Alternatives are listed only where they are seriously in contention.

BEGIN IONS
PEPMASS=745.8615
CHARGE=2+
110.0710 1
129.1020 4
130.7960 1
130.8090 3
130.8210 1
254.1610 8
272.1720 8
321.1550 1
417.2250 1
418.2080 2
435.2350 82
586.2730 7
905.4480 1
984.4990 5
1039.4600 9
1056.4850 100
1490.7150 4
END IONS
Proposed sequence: RWQDIQNDPRY
Est. probability: 60%
Next best: none of these 40%
Fragment matches: {"PR internal": 254.1610, "y2-NH3+": 321.1550, "y3-H2O+": 417.2250, "y3-NH3+": 418.2080, "y3+": 435.2350, "b4+": 586.2730, "y7+": 905.4480, "b8-NH3+": 1039.4600, "b8+": 1056.4850, "parent+": 1490.7150}

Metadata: Sample from Homo sapiens. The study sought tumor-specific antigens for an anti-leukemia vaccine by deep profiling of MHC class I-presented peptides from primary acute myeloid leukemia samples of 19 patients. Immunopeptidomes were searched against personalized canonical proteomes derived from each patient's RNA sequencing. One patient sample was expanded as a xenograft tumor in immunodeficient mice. The sample: material: leukemic blasts; clinical group: acute myeloid leukemia; extract: MHC class I peptides. The analysis was done without digesting the sample with a protease. Acquired on Q Exactive HF.